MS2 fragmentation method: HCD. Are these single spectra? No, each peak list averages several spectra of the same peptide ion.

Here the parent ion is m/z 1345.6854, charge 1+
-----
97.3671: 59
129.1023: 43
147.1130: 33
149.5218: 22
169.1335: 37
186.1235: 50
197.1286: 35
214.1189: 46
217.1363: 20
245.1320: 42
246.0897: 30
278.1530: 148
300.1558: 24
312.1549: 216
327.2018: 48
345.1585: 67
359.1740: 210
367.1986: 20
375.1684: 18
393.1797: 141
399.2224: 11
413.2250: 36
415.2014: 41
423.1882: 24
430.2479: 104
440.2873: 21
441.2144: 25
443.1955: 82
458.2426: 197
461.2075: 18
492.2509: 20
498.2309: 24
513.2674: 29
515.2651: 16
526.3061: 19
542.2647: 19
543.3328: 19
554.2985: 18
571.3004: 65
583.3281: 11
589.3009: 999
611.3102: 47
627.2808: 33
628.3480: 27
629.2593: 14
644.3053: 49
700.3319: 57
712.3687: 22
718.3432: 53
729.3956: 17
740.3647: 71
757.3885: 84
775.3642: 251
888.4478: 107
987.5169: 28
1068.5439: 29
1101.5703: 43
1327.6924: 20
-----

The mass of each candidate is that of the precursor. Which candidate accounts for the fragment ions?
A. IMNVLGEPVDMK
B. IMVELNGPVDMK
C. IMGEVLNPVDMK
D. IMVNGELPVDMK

Option A. Matched b and y ion counts: 15 for A, 9 for B, 9 for C and 13 for D.

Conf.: very strong, 99%
Explained peaks:
* 129.1023 = y_1-H2O+
* 147.1130 = y_1+
* 169.1335 = int PV-CO
* 186.1235 = int NV-CO
* 197.1286 = int PV
* 214.1189 = int NV
* 217.1363 = a_2+
* 245.1320 = b_2+
* 246.0897 = int MN
* 278.1530 = y_2+
* 300.1558 = int LGE
* 312.1549 = int PVD
* 327.2018 = int NVL
* 345.1585 = int MNV
* 359.1740 = b_3+
* 375.1684 = y_3-H2O+
* 393.1797 = y_3+
* 399.2224 = int VLGE
* 430.2479 = a_4+
* 443.1955 = int PVDM
* 458.2426 = b_4+
* 492.2509 = y_4+
* 589.3009 = y_5+
* 628.3480 = b_6+
* 700.3319 = y_6-H2O+
* 718.3432 = y_6+
* 729.3956 = a_7+
* 740.3647 = b_7-NH3+
* 757.3885 = b_7+
* 775.3642 = y_7+
* 888.4478 = y_8+
* 987.5169 = y_9+
* 1068.5439 = b_10+